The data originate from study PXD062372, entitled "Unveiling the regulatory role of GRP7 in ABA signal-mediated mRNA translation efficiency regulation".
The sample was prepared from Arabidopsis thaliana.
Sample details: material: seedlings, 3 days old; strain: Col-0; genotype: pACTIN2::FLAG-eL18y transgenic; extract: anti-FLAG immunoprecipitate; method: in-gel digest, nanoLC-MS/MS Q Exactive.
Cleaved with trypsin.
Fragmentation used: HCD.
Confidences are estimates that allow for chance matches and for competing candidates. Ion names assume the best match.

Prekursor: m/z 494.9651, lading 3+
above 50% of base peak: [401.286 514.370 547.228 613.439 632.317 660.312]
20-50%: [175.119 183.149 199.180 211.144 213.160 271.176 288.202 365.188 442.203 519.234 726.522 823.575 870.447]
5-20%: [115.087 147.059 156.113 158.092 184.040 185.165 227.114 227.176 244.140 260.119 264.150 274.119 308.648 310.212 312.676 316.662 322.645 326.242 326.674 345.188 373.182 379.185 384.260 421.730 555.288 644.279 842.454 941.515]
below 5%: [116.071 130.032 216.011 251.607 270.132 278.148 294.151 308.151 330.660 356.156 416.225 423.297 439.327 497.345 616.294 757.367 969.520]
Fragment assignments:
175.119,y1 +R
288.202,y2 +I
401.286,y3 +I
514.370,y4 +L
613.439,y5 +V
726.522,y6 +L
823.575,y7 +P
244.140,b2 +SR
373.182,b3 +E
547.228,b4 +C[Propionamide]
274.119,b4^2
660.312,b5 +L
330.660,b5^2
757.367,b6 +P
379.185,b6^2
870.447,b7 +L
969.520,b8 +V
158.092,y1-NH3
271.176,y2-NH3
384.260,y3-NH3
497.345,y4-NH3
227.114,b2-NH3
356.156,b3-NH3
345.188,a3
519.234,a4
632.317,a5
842.454,a7
183.149,internal LP-CO
185.165,internal LV-CO
199.180,internal LI-CO
211.144,internal LP
213.160,internal LV
227.176,internal LI
310.212,internal PLV
326.242,internal LVL
423.297,internal LPLV
439.327,internal LVLI
Best hit: SREC[Propionamide]LPLVLIIR
Estimated probability: 0.90
Molecular formula: C66H119N19O17S
Calculated monoisotopic mass: 1481.8752 Da
Error: -1.2 ppm
Matched intensity: 79%
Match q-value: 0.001
Residues the ladder does not order: S1-R2